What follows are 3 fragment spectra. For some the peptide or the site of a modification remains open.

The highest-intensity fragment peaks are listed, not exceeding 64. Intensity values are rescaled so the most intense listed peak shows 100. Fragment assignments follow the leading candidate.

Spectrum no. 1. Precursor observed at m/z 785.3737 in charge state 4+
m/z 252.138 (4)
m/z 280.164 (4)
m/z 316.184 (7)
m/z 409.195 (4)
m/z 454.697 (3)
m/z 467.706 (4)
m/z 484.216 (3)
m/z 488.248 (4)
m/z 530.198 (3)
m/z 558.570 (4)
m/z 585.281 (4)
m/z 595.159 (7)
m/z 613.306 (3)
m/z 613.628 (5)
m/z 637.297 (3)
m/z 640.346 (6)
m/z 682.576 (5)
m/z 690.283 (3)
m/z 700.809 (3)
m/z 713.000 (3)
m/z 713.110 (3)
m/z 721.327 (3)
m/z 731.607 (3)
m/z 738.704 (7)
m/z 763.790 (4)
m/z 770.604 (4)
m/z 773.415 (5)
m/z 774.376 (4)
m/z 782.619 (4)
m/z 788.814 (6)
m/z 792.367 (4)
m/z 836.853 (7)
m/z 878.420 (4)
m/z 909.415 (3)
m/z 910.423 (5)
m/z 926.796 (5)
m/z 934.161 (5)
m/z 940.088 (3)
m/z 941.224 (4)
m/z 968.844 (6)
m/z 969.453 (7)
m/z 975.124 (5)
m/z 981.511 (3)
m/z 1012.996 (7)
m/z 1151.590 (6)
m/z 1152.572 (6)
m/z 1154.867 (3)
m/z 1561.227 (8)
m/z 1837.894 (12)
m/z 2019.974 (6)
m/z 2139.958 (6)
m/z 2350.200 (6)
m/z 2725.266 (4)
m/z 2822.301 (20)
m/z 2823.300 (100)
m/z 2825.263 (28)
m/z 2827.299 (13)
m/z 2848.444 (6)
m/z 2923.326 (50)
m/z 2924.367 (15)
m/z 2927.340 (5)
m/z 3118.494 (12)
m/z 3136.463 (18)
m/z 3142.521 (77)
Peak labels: no assignments
Ranked matches: unknown

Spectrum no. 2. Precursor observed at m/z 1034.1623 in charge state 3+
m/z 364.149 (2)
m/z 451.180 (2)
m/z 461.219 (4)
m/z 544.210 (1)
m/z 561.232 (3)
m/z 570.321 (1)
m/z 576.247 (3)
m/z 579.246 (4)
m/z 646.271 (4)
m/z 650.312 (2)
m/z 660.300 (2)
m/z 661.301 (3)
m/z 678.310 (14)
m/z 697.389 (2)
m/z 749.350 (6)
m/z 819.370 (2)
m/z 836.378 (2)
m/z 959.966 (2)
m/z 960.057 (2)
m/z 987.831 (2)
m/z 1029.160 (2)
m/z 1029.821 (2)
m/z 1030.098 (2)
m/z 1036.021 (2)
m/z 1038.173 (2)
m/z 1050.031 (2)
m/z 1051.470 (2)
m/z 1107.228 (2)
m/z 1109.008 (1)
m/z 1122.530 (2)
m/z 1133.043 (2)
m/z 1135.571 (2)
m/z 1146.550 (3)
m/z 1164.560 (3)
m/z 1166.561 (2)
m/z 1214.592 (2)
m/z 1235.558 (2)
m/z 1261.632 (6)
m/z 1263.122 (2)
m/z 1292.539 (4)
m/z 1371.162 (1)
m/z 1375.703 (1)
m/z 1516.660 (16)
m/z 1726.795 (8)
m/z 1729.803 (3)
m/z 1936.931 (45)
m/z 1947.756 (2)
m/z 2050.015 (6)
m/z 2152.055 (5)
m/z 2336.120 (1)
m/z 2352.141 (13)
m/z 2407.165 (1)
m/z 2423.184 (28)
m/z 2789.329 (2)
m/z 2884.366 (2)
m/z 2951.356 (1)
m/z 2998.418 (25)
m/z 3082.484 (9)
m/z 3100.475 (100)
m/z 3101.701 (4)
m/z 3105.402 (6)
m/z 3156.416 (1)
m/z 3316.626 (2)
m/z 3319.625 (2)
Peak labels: no assignments
Ranked matches: no reliable match

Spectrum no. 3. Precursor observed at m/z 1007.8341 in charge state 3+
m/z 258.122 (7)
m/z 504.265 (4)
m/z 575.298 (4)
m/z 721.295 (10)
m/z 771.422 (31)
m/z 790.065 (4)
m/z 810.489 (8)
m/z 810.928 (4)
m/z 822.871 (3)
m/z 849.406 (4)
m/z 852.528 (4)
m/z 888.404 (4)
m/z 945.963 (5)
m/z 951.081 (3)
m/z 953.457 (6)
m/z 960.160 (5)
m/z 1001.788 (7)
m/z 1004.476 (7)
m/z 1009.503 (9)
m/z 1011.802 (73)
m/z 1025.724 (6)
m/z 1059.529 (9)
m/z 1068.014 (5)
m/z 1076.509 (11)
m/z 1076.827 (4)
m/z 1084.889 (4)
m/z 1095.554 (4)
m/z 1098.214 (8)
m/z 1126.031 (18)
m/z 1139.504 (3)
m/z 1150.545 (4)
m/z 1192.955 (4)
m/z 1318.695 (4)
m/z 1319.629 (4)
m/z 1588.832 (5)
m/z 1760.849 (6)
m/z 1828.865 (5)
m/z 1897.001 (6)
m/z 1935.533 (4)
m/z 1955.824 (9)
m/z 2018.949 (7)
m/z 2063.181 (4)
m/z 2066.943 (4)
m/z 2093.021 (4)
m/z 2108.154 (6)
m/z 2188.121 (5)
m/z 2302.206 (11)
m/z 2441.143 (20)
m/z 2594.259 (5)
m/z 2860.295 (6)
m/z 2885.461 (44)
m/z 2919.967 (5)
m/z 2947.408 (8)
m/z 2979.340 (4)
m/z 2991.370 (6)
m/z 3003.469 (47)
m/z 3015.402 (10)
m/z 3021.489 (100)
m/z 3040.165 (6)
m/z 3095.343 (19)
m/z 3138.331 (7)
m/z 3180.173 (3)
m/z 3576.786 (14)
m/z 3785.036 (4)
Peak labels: no assignments
Ranked matches: not identified

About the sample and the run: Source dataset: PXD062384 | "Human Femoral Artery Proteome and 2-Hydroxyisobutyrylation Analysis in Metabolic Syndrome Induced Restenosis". Sample from Homo sapiens. The sample was digested using trypsin. Instrument used: timsTOF Pro. Peaks come from MaxQuant's processed lists, in which most multiply charged fragments are given as 1+.